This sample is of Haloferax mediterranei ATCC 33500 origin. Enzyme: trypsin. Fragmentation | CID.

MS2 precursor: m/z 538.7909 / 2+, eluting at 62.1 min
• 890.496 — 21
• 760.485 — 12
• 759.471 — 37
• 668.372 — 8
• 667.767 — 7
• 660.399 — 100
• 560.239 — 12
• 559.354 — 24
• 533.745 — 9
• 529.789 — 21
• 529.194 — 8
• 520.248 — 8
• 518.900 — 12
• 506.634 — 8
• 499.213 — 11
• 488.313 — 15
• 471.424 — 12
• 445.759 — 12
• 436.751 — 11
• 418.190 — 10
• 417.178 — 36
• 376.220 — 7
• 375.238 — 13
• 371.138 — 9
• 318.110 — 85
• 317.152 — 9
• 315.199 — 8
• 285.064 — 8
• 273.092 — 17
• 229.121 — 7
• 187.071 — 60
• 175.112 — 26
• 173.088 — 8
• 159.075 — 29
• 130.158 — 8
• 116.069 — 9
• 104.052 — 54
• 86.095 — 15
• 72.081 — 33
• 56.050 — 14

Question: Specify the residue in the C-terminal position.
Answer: The residue is arginine (R).

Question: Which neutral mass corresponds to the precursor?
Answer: 1075.567 Da, from (m/z − 1.00728) × 2.

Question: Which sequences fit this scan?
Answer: DAMVTALSIR, 99%

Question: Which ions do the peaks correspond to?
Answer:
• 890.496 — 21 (y8)
• 760.485 — 12 (?)
• 759.471 — 37 (y7)
• 668.372 — 8 (?)
• 667.767 — 7 (?)
• 660.399 — 100 (y6)
• 560.239 — 12 (?)
• 559.354 — 24 (y5)
• 533.745 — 9 (?)
• 529.789 — 21 (precursor-H2O 2+)
• 529.194 — 8 (?)
• 520.248 — 8 (?)
• 518.900 — 12 (?)
• 506.634 — 8 (?)
• 499.213 — 11 (?)
• 488.313 — 15 (y4)
• 471.424 — 12 (?)
• 445.759 — 12 (y8 2+)
• 436.751 — 11 (y8-H2O 2+)
• 418.190 — 10 (?)
• 417.178 — 36 (b4)
• 376.220 — 7 (?)
• 375.238 — 13 (y3)
• 371.138 — 9 (?)
• 318.110 — 85 (b3)
• 317.152 — 9 (?)
• 315.199 — 8 (?)
• 285.064 — 8 (?)
• 273.092 — 17 (?)
• 229.121 — 7 (?)
• 187.071 — 60 (b2)
• 175.112 — 26 (?)
• 173.088 — 8 (?)
• 159.075 — 29 (a2)
• 130.158 — 8 (?)
• 116.069 — 9 (?)
• 104.052 — 54 (imm M)
• 86.095 — 15 (imm L/I)
• 72.081 — 33 (imm V)
• 56.050 — 14 (?)

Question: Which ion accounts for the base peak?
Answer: m/z 660.399 is y6: the last 6 residues (TALSIR), charge 1+.

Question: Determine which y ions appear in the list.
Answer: y3, y4, y5, y6, y7 and y8.